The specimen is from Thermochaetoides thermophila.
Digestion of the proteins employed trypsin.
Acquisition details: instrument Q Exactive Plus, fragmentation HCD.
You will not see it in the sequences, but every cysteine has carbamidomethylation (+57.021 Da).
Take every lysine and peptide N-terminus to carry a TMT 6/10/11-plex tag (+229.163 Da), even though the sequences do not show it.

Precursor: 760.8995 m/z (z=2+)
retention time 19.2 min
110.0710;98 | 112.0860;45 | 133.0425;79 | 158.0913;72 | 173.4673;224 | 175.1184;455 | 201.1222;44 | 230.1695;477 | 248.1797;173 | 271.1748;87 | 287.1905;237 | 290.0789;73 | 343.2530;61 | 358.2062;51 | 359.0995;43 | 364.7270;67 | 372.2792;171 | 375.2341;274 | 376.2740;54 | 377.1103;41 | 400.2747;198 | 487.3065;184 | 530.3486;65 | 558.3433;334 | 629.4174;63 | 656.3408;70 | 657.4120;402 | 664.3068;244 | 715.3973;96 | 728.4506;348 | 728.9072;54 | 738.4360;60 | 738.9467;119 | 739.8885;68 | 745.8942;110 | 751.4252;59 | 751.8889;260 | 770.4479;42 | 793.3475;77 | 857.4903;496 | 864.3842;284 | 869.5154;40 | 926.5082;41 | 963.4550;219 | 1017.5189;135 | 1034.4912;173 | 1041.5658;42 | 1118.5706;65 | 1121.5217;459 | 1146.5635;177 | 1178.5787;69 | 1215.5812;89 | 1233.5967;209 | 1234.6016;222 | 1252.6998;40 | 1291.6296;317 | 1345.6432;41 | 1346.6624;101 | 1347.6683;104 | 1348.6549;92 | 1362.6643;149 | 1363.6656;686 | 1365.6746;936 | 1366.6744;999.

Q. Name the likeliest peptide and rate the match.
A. GLSAVAQ(deam)CESLR, probability 0.99

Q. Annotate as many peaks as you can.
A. R-NH3 immonium (112.09) | C(cam) immonium (133.04) | y1-NH3+ (158.09) | y1+ (175.12) | LS internal (201.12) | intact tag (230.17) | y2-NH3+ (271.17) | b1+ (287.19) | Q(deam)C internal (290.08) | y3-NH3+ (358.21) | CES-H2O internal (359.10) | a2+ (372.28) | y3+ (375.23) | CES internal (377.11) | b2+ (400.27) | b3+ (487.31) | a4+ (530.35) | b4+ (558.34) | a5+ (629.42) | b5+ (657.41) | y5+ (664.31) | b6+ (728.45) | precursor-H2O++ (751.89) | y6+ (793.35) | b7+ (857.49) | y7+ (864.38) | y8+ (963.46) | b8+ (1017.52) | y9+ (1034.49) | a9+ (1118.57) | y10+ (1121.52) | b9+ (1146.56) | b10-H2O+ (1215.58) | b10+ (1233.60) | y11+ (1234.60)

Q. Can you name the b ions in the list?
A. b1, b2, b3, b4, b5, b6, b7, b8, b9 and b10.